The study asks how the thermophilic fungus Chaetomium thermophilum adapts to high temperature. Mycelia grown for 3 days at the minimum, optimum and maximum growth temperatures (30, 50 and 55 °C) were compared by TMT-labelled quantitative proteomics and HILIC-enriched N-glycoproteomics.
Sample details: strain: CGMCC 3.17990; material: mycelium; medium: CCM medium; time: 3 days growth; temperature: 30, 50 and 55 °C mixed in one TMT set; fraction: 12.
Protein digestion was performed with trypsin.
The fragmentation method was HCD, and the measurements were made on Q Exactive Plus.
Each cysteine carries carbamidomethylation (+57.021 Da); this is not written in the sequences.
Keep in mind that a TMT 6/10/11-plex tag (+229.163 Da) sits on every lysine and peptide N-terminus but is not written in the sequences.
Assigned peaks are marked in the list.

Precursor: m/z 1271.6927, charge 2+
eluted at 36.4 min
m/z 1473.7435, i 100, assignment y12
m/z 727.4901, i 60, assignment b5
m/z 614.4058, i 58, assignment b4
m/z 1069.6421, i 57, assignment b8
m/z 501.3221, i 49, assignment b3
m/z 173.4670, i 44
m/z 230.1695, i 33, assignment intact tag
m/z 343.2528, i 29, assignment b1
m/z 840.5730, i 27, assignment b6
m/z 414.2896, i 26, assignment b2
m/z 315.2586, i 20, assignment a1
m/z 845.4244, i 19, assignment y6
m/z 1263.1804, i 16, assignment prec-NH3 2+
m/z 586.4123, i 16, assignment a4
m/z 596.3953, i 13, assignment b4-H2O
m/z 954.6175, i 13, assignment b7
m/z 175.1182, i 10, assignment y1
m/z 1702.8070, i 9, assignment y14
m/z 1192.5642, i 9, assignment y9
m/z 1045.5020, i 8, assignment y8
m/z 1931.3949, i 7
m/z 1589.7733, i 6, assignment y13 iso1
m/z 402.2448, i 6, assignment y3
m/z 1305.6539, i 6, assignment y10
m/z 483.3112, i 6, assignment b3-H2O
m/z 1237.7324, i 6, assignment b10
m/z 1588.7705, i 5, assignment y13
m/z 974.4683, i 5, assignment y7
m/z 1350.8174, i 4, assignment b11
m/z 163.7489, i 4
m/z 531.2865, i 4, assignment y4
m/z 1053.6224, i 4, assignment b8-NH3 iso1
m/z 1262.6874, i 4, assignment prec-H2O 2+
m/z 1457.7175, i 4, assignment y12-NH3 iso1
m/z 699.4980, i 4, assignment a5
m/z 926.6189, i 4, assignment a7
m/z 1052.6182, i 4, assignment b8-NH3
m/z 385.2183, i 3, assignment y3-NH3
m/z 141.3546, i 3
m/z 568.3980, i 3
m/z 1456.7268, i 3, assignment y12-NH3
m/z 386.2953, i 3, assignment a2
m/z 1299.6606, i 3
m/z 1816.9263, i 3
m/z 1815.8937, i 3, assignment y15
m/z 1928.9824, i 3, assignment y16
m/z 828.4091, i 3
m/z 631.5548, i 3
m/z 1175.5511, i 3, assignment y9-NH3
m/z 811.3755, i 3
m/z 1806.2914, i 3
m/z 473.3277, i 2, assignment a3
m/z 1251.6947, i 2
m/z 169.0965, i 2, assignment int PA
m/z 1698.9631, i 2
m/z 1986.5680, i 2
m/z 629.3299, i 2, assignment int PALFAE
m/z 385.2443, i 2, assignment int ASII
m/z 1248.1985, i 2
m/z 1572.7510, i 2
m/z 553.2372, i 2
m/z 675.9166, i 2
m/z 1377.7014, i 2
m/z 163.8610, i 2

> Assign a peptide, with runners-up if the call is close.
{"IASIILNDPALFAEWQENLR": 0.99}